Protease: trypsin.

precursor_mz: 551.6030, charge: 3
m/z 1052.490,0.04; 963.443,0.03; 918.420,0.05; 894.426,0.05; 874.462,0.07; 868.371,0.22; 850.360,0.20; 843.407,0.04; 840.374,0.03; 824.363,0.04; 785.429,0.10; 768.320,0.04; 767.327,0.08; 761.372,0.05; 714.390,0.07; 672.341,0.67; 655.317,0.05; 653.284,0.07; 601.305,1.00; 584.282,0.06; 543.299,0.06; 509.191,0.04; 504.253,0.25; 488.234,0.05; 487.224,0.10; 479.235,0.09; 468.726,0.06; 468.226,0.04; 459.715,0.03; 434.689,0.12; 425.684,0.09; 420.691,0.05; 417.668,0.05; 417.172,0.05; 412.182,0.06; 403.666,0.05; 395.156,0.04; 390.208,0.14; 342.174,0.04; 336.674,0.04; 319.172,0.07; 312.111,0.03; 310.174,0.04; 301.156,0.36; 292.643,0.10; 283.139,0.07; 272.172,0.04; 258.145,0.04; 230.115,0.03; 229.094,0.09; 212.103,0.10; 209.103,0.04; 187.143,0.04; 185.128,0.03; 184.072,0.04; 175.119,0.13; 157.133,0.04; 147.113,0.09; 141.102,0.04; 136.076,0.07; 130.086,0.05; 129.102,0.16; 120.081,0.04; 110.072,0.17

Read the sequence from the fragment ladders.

The precursor, m/z 551.6030 with charge state 3+, has neutral mass 1651.787 Da.

Beginning at water plus a proton (19.018), read the y ions from the C-terminus:
y1 175.119: +156.101 = R
y3 319.172: +144.053 = a mass that would fit G + S
y4 390.208: +71.036 = A
y5 504.253: +114.045 = N
y6 601.305: +97.052 = P
y7 672.341: +71.036 = A
y8 785.429: +113.088 = L/I
Mass difference, last y ion to MH+: 867.37 = an unread stretch

For the b series, read from the N-terminus and start from a proton (1.007):
b2 229.094: +228.087 = a mass that would fit M + P, or N + N
b3 342.174: +113.080 = L/I
b4 479.235: +137.061 = H
b? 653.284: +174.049 = maybe S + S
b? 767.327: +114.043 = N
b? 868.371: +101.044 = T
b? 1052.490: +184.119 = a mass that would fit A + L/I

What the steps support is [gap 228.087]LH[gap 174.049]NTLAPNA[gap 144.053]R; they leave the rest open. Each L may be isoleucine.

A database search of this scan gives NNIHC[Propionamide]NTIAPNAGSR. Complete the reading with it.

The gap of 228.087 is NN, calculated 228.086.
The gap of 174.049 is C[Propionamide], calculated 174.046.
The gap of 144.053 is GS, calculated 144.053.
Its calculated mass is 1651.785 Da, and the precursor gives 1651.787.

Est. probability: 90%
Labelled peaks: 175.119 [y1]; 319.172 [y3]; 390.208 [y4]; 504.253 [y5]; 601.305 [y6]; 301.156 [y6++]; 672.341 [y7]; 336.674 [y7++]; 785.429 [y8]; 229.094 [b2]; 342.174 [b3]; 479.235 [b4]; 653.284 [b5]; 767.327 [b6]; 868.371 [b7]; 434.689 [b7++]; 1052.490 [b9]; 487.224 [y5-NH3]; 584.282 [y6-NH3]; 292.643 [y6-NH3++]; 655.317 [y7-NH3]; 761.372 [y14-NH3++]; 850.360 [b7-H2O]; 425.684 [b7-H2O++]; 963.443 [b8-H2O]; 840.374 [a7]; 157.133 [IA-CO internal]; 185.128 [IA internal]; 212.103 [PN internal]; 283.139 [APN internal]; 312.111 [HC[Propionamide] internal]; 110.072 [imm H]